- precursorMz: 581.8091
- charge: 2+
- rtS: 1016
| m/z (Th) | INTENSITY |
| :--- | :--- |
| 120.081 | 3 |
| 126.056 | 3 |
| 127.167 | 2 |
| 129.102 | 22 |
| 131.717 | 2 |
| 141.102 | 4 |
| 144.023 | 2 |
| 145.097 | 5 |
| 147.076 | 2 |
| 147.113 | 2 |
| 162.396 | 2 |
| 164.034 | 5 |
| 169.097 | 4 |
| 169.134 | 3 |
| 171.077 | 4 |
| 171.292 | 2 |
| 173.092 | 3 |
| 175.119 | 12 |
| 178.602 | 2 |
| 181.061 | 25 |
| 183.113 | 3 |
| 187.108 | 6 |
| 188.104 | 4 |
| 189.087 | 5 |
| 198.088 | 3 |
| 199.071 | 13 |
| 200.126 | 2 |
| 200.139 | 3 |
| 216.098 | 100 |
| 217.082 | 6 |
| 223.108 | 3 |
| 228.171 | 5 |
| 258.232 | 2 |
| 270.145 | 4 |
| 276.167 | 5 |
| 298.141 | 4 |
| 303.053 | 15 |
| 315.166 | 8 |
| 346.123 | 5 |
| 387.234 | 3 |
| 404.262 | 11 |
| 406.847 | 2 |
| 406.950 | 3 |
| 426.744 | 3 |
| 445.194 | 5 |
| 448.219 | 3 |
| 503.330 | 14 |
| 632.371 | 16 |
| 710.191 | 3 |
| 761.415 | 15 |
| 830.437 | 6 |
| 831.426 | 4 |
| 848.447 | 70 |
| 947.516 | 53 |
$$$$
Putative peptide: SQVSEEVKTR (confidence 99%)
Modified residues: none
Formula: C47H83N15O19
Monoisotopic mass: 1161.5990 Da
Share of listed intensity explained: 73%
Cleavages seen: 8 of 9
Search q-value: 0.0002
Protein match: Secretogranin-1 (CHGB, P05060)
Species: Homo sapiens
Residues the ladder does not order: S1-Q2
Fragment assignments: 216.098 [b2], 848.447 [y7], 947.516 [y8], 632.371 [y5], 761.415 [y6], 503.330 [y4], 199.071 [b2-NH3], 175.119 [y1], 404.262 [y3], 315.166 [b3], 217.082 [internal SE], 830.437 [y7-H2O], 187.108 [internal VS], 276.167 [y2], 228.171 [internal VK], 445.194 [internal VSEE], 189.087 [internal SE-CO], 346.123 [internal SEE], 169.097 [internal VS-H2O], 188.104 [a2], 831.426 [y7-NH3], 298.141 [b3-NH3], 387.234 [y3-NH3], 198.088 [b2-H2O]

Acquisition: Source species: Homo sapiens. Conditioned medium collected 24 h after 10 µM forskolin stimulation; 10 kDa filtrate peptides desalted by C18 and SCX STAGE tips; nano-LC on Poroshell C18 (95 min gradient), Orbitrap HF-X, data-dependent top-15 HCD. Conditions of this sample: material: organoid conditioned medium; treatment: forskolin; dose: 10 µM; time: 24 h secretion after 5 days differentiation; extract: 10 kDa filtrate, endogenous peptides. Proteolysis: trypsin. The experiment used HCD for fragmentation.